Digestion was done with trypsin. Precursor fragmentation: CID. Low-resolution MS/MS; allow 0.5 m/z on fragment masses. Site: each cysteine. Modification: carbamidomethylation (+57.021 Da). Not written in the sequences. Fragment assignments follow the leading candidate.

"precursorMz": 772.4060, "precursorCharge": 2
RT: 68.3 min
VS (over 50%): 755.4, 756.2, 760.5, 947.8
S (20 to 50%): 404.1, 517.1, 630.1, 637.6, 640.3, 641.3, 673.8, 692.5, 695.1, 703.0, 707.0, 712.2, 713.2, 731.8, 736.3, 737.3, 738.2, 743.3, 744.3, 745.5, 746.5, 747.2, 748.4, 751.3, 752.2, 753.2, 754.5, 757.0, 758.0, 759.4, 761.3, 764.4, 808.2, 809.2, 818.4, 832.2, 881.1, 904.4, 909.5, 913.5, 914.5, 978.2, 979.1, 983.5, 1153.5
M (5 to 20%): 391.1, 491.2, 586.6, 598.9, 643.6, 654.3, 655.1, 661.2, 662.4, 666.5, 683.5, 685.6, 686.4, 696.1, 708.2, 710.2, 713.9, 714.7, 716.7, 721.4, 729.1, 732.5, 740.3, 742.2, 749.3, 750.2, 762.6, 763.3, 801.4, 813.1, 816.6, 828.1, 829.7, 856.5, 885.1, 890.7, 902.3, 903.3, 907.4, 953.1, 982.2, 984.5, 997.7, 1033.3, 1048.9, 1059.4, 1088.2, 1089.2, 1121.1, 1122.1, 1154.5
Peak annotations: 404.1 = y3 | 517.1 = y4 | 1153.5 = y10 | 391.1 = b3 | 914.5 = b8 | 763.3 = precursor-H2O++
Leading candidate: NYISYATTLLQEK
Match probability: 90%
Molecular formula: C70H110N16O23 | Precursor error: +2.9 ppm | Share of listed intensity explained: 6% | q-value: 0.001